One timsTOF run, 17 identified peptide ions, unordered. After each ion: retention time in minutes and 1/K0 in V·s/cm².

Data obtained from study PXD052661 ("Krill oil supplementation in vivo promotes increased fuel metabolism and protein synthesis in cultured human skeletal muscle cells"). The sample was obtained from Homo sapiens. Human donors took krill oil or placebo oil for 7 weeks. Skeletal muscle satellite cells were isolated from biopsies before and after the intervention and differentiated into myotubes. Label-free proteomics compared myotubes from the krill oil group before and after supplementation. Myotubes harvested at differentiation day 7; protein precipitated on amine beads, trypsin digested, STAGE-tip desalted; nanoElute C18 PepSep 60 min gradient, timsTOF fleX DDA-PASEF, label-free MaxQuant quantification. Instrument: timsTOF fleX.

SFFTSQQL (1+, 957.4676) RT 34.1 min; 1/K0 = 1.261
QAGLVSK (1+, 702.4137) RT 7.3 min; 1/K0 = 1.092
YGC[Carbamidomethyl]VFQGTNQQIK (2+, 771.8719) RT 19.4 min; 1/K0 = 0.936
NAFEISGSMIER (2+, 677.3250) RT 29.4 min; 1/K0 = 0.885
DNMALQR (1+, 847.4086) RT 10.3 min; 1/K0 = 1.195
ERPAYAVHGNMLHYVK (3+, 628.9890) RT 16.4 min; 1/K0 = 0.869
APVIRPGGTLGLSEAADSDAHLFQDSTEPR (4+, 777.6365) RT 33.4 min; 1/K0 = 0.940
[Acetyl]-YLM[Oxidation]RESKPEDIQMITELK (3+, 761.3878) RT 36.5 min; 1/K0 = 0.858
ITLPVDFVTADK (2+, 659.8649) RT 40.9 min; 1/K0 = 0.869
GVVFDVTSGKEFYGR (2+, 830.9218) RT 29.3 min; 1/K0 = 1.002
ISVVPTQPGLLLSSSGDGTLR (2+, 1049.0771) RT 42.5 min; 1/K0 = 1.100
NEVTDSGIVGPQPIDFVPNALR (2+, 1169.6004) RT 48.1 min; 1/K0 = 1.125
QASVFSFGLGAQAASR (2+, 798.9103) RT 35.3 min; 1/K0 = 0.942
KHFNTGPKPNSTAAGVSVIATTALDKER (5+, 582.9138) RT 21.6 min; 1/K0 = 0.865
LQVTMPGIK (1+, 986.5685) RT 27.3 min; 1/K0 = 1.275
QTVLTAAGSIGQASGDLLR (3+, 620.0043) RT 37.9 min; 1/K0 = 0.883
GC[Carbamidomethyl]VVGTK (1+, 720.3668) RT 4.4 min; 1/K0 = 1.104